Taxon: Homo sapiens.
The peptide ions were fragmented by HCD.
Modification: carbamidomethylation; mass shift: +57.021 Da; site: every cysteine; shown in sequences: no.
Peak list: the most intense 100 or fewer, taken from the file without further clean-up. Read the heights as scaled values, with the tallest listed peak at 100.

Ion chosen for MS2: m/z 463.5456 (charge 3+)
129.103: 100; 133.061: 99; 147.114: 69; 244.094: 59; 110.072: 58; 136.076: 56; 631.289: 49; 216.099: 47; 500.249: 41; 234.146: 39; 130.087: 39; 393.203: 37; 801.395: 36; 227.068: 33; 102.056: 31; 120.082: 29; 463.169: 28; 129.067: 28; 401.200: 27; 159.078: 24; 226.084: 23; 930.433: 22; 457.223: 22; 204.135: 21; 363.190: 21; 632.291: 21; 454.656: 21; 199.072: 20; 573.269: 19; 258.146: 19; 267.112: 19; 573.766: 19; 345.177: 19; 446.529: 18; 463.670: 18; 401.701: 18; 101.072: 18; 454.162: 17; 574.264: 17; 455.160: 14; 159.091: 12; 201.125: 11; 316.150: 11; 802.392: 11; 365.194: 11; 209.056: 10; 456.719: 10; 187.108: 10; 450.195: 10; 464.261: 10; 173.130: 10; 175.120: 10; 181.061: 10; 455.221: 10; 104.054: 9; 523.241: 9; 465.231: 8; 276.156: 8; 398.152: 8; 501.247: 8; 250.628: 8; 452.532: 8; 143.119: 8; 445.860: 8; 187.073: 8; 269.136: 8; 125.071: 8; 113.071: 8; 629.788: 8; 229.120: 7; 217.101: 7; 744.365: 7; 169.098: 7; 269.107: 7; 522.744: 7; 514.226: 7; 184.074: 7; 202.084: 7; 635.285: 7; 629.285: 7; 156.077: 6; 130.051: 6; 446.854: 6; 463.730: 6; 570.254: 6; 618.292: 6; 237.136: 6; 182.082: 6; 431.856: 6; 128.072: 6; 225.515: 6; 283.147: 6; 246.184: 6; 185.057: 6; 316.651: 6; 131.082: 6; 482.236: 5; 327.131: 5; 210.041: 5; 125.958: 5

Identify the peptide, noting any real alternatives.
DQTNEGIMHESK - 0.99

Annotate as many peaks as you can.
147.11 = y(1); 234.15 = y(2); 363.19 = y(3); 500.25 = y(4); 250.63 = y(4)^2+; 631.29 = y(5); 316.15 = y(5)^2+; 801.40 = y(7); 401.20 = y(7)^2+; 930.43 = y(8); 522.74 = y(9)^2+; 573.27 = y(10)^2+; 244.09 = b(2); 129.10 = y(1)-H2O; 130.09 = y(1)-NH3; 345.18 = y(3)-H2O; 482.24 = y(4)-H2O; 456.72 = y(8)-H2O^2+; 514.23 = y(9)-NH3^2+; 226.08 = b(2)-H2O; 227.07 = b(2)-NH3; 327.13 = b(3)-H2O; 216.10 = a(2); 159.08 = EG-CO internal; 187.07 = EG internal; 267.11 = HE internal; 269.11 = MH internal; 398.15 = MHE internal; 101.07 = Imm-Q; 102.06 = Imm-E; 104.05 = Imm-M; 110.07 = Imm-H; 217.10 = a(2) isotope; 316.65 = y(5)^2+ isotope; 401.70 = y(7)^2+ isotope; 501.25 = y(4) isotope; 573.77 = y(10)^2+ isotope; 574.26 = y(10)^2+ 2nd isotope; 632.29 = y(5) isotope; 802.39 = y(7) isotope